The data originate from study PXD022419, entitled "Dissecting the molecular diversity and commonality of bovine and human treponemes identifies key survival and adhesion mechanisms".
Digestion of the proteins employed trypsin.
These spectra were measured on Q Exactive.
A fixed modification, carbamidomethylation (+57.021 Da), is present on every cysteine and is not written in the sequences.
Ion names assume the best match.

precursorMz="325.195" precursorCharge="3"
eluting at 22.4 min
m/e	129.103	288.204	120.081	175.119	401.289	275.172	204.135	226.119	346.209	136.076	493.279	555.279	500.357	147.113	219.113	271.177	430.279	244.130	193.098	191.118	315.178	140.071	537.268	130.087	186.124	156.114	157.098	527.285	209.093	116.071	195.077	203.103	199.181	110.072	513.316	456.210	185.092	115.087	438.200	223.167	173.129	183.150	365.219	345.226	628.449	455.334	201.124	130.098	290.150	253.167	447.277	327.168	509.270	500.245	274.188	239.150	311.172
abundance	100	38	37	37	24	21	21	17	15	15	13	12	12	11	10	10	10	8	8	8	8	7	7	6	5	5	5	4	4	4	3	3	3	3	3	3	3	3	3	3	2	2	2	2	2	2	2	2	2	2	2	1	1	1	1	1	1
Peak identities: 175.119 is y1; 203.103 is a2; 271.177 is y2-NH3; 288.204 is y2; 401.289 is y3; 456.210 is b4-H2O; 500.357 is y4; 555.279 is b5-H2O; 628.449 is y5
Call: ETDKVILR, 0.99
Chemical formula: C42H76N12O14 | Calculated monoisotopic mass: 972.5604 Da | Explained intensity: 26% | Bonds covered: 5 of 7 | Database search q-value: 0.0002